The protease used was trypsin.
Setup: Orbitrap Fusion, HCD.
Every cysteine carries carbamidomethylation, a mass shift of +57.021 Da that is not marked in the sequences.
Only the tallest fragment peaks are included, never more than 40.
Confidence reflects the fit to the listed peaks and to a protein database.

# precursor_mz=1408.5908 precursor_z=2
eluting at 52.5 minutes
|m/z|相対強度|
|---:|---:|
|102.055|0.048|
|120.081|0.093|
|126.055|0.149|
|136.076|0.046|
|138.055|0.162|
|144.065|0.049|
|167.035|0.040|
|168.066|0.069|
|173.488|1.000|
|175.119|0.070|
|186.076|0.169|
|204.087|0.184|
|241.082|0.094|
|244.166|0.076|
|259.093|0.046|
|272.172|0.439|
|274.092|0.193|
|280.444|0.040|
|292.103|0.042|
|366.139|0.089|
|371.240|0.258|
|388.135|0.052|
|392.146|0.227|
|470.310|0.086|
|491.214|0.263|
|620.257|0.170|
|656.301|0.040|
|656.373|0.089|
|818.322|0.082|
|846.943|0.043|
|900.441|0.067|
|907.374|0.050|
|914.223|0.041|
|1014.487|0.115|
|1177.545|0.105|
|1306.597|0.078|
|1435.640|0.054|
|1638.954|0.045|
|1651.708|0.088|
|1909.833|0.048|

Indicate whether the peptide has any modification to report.
Yes, modified as follows: acetylation on the N-terminus.

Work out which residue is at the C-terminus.
R, that is, arginine.

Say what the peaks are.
{"a1": 102.055, "imm F": 120.081, "imm Y": 136.076, "y1": 175.119, "internal EE-H2O": 241.082, "internal EE": 259.093, "y2": 272.172, "y3": 371.240, "internal EEE": 388.135, "b3": 392.146, "y4": 470.310, "b4": 491.214, "b5": 620.257, "y6": 656.373, "b7-H2O": 818.322, "y8": 900.441, "b8": 907.374, "y9": 1014.487, "y10": 1177.545, "y11": 1306.597, "y12": 1435.640, "y14": 1651.708}

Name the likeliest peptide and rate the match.
[Acetyl]-SDFVESEAEESEEEYNDEGEVVPR (fairly confident)